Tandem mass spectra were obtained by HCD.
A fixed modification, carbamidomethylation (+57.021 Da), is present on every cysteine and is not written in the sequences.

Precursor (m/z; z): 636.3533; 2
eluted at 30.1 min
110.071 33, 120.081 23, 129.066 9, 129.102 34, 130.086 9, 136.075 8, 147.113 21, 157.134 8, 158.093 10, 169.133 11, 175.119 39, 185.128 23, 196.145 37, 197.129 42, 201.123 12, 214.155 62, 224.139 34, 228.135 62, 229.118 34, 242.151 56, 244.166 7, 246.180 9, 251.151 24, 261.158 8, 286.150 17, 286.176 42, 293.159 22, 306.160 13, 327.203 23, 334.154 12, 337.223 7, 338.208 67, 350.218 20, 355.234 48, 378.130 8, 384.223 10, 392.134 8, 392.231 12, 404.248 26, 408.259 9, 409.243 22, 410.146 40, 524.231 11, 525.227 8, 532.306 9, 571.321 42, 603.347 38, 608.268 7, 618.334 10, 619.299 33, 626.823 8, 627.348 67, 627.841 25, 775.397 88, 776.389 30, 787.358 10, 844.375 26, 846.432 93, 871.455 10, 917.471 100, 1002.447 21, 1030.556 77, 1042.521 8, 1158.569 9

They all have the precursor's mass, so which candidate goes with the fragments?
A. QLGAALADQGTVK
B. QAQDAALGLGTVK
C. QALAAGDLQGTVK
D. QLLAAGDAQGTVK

QLLAAGDAQGTVK (D). Matching the b and y ions to the spectrum gives 6 for A, 3 for B, 5 for C and 11 for D.

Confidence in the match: 0.99
Peak assignments: y(1) +K = 147.113 | y(2) +V = 246.180 | y(4) +GT = 404.248 | y(5) +Q = 532.306 | y(6) +A = 603.347 | y(8) +GD = 775.397 | y(9) +A = 846.432 | y(10) +A = 917.471 | y(11) +L = 1030.556 | b(2) +QL = 242.151 | b(3) +L = 355.234 | y(1)-H2O = 129.102 | y(1)-NH3 = 130.086 | b(2)-H2O = 224.139 | b(3)-H2O = 337.223 | b(3)-NH3 = 338.208 | b(4)-H2O = 408.259 | b(4)-NH3 = 409.243 | a(2) = 214.155 | p-H2O(2+) = 627.348 | p-NH3(2+) = 627.841 | int AG = 129.066 | int LA-CO = 157.134 | int LA = 185.128 | int TV = 201.123